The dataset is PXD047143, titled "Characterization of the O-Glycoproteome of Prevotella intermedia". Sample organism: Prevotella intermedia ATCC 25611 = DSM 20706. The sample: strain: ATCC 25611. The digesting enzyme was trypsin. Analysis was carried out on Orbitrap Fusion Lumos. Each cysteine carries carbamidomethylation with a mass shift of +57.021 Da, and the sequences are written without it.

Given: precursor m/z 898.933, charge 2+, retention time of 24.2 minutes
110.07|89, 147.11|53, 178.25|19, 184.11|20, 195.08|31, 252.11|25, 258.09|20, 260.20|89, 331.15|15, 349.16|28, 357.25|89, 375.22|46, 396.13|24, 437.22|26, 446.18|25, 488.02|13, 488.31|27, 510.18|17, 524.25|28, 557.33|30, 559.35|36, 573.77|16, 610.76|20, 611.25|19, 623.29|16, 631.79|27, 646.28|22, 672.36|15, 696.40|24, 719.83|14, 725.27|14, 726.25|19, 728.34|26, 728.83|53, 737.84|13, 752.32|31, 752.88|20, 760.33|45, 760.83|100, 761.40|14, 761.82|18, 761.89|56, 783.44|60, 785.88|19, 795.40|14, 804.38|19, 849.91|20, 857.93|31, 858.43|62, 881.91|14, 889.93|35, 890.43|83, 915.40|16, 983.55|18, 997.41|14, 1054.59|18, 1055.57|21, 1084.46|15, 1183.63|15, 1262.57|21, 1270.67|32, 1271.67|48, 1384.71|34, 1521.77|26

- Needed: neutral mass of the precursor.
  1795.851 Da, obtained as 2 × (m/z − 1.00728).

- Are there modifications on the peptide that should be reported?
  Affirmative: oxidation on M2.

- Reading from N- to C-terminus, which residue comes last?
  K, lysine.

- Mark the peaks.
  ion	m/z
y1 +K	147.11
y2 +I	260.20
y3 +D	375.22
y4 +L	488.31
y5 +A	559.35
y6 +H	696.40
y7 +S	783.44
y9 +TV	983.55
y10 +A	1054.59
y11 +E	1183.63
y12 +S	1270.67
y13 +N	1384.71
y14 +H	1521.77
b2-H2O	258.09
b3-CH4SO	349.16
b3-NH3	396.13
b4-NH3	510.18
b6-H2O	725.27
b6-NH3	726.25
b9-NH3	997.41
b11-H2O++	610.76
b11-NH3++	611.25
b12-H2O++	646.28
b14-H2O++	760.33
b14-NH3++	760.83
parent-H2O++	889.93
parent-NH3++	890.43
internal HN	252.11
internal HALD	437.22
immonium H	110.07
y12 iso1	1271.67

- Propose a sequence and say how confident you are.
  QM(ox)HNSEATVSHALDIK (prob. 0.99)

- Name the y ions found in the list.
  y1, y2, y3, y4, y5, y6, y7, y9, y10, y11, y12, y13 and y14.

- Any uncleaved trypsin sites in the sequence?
  No.

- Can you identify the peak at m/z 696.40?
  The ion y6 accounts for m/z 696.40: the last 6 residues (HALDIK), charge 1+.